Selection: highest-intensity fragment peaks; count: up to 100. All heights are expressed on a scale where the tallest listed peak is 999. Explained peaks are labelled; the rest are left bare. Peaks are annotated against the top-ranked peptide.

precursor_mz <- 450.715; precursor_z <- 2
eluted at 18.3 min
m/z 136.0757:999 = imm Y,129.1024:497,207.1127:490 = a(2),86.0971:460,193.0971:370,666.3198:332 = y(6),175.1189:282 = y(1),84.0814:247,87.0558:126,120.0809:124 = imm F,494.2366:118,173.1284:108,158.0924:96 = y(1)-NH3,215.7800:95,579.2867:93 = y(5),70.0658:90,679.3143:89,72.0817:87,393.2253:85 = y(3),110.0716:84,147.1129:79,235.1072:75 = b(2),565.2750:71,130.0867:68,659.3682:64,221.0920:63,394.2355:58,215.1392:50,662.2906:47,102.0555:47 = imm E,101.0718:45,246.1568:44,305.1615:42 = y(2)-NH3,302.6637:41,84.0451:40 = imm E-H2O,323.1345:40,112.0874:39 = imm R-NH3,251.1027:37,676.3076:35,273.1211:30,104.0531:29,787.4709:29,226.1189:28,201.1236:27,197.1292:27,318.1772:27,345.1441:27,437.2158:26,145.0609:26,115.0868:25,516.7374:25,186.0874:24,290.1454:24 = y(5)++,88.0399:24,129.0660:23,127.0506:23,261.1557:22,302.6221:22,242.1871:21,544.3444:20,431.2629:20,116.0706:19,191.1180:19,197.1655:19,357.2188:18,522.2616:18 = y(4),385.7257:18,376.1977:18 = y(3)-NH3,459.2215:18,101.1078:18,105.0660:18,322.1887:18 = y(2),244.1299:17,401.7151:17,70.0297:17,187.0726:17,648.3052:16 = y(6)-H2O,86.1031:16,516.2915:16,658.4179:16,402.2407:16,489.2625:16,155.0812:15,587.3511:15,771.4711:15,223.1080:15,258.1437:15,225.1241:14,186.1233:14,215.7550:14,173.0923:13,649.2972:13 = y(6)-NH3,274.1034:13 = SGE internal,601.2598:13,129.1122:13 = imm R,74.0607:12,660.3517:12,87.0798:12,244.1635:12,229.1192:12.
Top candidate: AYSGEAFR, 99%
PTMs: none | Theoretical neutral mass: 899.4137 Da | Intensity explained: 41% | Bonds covered: 6 of 7 | Organism: Echinococcus multilocularis | Neutral mass: 899.415 Da

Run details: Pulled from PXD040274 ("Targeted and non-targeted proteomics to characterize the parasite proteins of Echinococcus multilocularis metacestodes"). The sample was taken from Echinococcus multilocularis. Sample conditions: material: metacestode vesicle tissue; method: nanoLC C18, Q Exactive, data-dependent label-free. Cleavage enzyme: trypsin. Precursors were fragmented using HCD.